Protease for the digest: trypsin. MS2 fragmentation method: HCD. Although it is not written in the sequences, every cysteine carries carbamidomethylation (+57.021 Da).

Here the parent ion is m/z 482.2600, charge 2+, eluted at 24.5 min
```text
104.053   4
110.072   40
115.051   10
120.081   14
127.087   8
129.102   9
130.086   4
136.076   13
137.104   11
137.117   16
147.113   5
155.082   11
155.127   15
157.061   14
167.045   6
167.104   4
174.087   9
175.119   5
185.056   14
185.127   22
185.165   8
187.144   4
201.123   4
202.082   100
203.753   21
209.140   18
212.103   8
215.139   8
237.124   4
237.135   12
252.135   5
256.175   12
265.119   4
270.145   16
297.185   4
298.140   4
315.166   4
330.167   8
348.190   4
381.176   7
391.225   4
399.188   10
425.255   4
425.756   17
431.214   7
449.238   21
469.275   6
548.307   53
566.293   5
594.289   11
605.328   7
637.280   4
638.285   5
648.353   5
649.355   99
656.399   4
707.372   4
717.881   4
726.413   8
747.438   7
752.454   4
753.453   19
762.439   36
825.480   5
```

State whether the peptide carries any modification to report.
No reportable modification.

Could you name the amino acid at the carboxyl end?
That is arginine (R).

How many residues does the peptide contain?
Length: 8 residues.

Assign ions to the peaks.
175.119: y1 | 449.238: y3 | 548.307: y4 | 649.355: y5 | 762.439: y6 | 202.082: b2 | 315.166: b3 | 185.056: b2-NH3 | 298.140: b3-NH3 | 399.188: b4-NH3 | 174.087: a2 | 187.144: internal LT-CO | 201.123: internal TV | 209.140: internal VH-CO | 215.139: internal LT | 237.135: internal VH | 110.072: immonium H

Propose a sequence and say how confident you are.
{"SNLTVHHR": "98%"}

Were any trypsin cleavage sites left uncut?
No missed cleavages.

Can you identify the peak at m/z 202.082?
m/z 202.082 represents b2, namely the first 2 residues (SN), charge 1+.

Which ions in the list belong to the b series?
b2 and b3.

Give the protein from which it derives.
Zinc finger protein 226 (ZNF226, Q9NYT6), residues 768 to 775.